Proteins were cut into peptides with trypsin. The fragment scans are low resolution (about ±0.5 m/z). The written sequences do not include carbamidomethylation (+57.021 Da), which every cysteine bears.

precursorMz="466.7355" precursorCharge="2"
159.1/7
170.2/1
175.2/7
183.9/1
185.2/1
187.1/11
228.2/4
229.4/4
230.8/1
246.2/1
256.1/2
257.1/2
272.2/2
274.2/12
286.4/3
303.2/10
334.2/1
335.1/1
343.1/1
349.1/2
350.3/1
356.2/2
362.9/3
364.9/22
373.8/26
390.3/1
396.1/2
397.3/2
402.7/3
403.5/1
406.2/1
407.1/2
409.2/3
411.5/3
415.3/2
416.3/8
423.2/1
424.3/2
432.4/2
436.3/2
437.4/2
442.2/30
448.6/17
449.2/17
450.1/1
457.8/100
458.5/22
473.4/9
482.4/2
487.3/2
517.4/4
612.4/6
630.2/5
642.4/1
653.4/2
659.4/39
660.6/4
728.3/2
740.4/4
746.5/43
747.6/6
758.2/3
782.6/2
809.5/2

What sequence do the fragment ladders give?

Precursor m/z 466.7355 at 2+ works out to 931.456 Da neutral mass.

y series | from C-terminus | start H2O + H+ (19.018):
y1 175.2: +156.2 = R
y2 303.2: +128.0 = K/Q
y3 416.3: +113.1 = L/I
y4 473.4: +57.1 = G
y5 659.4: +186.0 = W
y6 746.5: +87.1 = S
Delta (MH+ - last y): 186.0 = possibly W, or A + D, or E + G, or S + V (order not shown)

b series (read from the N-terminus; start 1.007, a proton):
b? 187.1: +186.1 = possibly W, or A + D, or E + G, or S + V (order not shown)
b? 274.2: +87.1 = S
b? 517.4: +243.2 = possibly D + K/Q, or E + N, or G + W, or R + S (order not shown)
b? 630.2: +112.8 = L/I
Gap between the last b ion and the whole peptide (MH+, less water): 284.3 = possibly F + H, or H + M(+15.99), or K/Q + R (order not shown)

These singly charged ions give only part of the sequence: {186.1}SWGL(K/Q)R. Any L could be I.

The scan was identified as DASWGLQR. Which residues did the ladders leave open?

186.1 Da is DA, whose residues add up to 186.064.
The peptide's calculated mass is 931.451 Da.

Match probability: 0.99
Fragment annotation:
- 457.8: prec-18^2
- 746.5: y6
- 659.4: y5
- 442.2: b4-18
- 373.8: y6^2
- 364.9: y6-18^2
- 274.2: b3
- 187.1: b2
- 303.2: y2
- 473.4: y4
- 416.3: y3
- 175.2: y1
- 612.4: b6-18
- 747.6: y6 M+1
- 630.2: b6
- 740.4: b7-18
- 517.4: b5